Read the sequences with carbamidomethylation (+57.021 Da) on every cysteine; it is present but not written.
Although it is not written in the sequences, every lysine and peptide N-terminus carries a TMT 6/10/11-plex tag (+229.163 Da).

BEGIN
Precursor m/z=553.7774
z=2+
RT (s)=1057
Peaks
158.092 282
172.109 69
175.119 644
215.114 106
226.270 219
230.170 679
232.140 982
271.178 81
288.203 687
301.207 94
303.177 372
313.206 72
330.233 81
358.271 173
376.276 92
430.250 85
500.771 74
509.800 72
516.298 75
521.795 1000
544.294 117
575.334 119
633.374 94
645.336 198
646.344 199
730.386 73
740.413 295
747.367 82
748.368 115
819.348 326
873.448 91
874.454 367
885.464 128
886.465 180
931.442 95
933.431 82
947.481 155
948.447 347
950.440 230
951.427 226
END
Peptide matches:
1) AENCDLR	very strong
Molecular formula: C41[13C]4H76N13[15N]O16S
Monoisotopic mass: 1105.5389 Da
Error: +1.2 ppm
Matched intensity: 32%
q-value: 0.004
Source protein: Threonine--tRNA ligase 2, cytoplasmic (TARS3, A2RTX5)
Residues: 59-65
Precursor neutral mass: 1105.540 Da
Assignments: y2 at 288.20; whole tag at 230.17; y1 at 175.12; b5 at 819.35; y1-NH3 at 158.09; b3 at 544.29; b1 at 301.21; b2 at 430.25; y2-NH3 at 271.18; a3 at 516.30

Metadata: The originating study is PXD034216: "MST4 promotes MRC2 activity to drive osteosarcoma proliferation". In terms of species, the sample is from Homo sapiens. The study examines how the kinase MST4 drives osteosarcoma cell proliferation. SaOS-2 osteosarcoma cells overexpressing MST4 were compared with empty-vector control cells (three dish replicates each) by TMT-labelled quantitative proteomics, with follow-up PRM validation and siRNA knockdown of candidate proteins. Sample conditions: strain: SaOS-2; material: osteosarcoma cells; tmt mix: MST4 overexpression and empty vector control, three replicates each. Proteolysis was carried out with trypsin. Acquisition details: instrument Orbitrap Fusion, fragmentation HCD.